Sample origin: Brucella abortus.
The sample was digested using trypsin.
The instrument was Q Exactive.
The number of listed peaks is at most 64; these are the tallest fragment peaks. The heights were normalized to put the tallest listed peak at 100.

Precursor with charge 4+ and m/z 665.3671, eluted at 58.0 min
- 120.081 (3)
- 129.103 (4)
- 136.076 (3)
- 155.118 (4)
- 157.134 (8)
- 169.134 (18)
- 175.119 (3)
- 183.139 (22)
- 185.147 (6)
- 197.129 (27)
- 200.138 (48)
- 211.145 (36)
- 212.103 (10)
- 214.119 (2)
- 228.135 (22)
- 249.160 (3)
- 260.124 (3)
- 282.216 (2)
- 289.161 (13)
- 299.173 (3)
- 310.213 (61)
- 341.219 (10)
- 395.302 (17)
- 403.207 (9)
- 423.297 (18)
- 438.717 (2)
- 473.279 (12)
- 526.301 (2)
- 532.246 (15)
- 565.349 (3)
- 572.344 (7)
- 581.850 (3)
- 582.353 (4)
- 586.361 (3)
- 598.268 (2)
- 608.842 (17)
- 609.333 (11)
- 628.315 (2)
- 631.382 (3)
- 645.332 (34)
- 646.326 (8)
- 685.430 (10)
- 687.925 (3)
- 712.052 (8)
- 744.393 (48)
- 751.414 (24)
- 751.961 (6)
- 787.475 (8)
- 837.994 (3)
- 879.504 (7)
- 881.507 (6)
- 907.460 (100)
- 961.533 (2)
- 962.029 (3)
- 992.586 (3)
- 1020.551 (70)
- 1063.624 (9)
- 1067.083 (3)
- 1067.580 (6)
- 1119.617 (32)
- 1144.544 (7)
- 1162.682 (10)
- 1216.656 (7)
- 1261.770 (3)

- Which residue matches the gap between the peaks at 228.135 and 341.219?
  Difference 113.084, in line with leucine or isoleucine (L/I) (residue mass 113.084).

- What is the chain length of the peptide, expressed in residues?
  Peptide length = 25 residues.

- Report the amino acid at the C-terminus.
  Lysine [K].

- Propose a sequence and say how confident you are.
  NIIANPNC(+57.02)STAQLVVALKPLHDAAK [99%]

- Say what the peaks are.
  751.414 = y7, 879.504 = y8, 992.586 = y9, 1063.624 = y10, 1162.682 = y11, 581.850 = y11²⁺, 1261.770 = y12, 631.382 = y12²⁺, 687.925 = y13²⁺, 751.961 = y14²⁺, 787.475 = y15²⁺, 837.994 = y16²⁺, 881.507 = y17²⁺, 961.533 = y18²⁺, 1067.083 = y20²⁺, 228.135 = b2, 341.219 = b3, 526.301 = b5, 129.103 = y1-H2O, 1119.617 = b21-NH3²⁺, 200.138 = a2, 260.124 = int. STA, 299.173 = int. IAN, 582.353 = y11²⁺ 13C, 962.029 = y18²⁺ 13C, 1067.580 = y20²⁺ 13C
Probably co-isolated: LPVIYVIENNR (2+), giving 175.119 = y1, 211.145 = b2, 289.161 = y2, 310.213 = b3, 403.207 = y3, 423.297 = b4, 532.246 = y4, 586.361 = b5, 645.332 = y5, 685.430 = b6, 907.460 = y7, 1020.551 = y8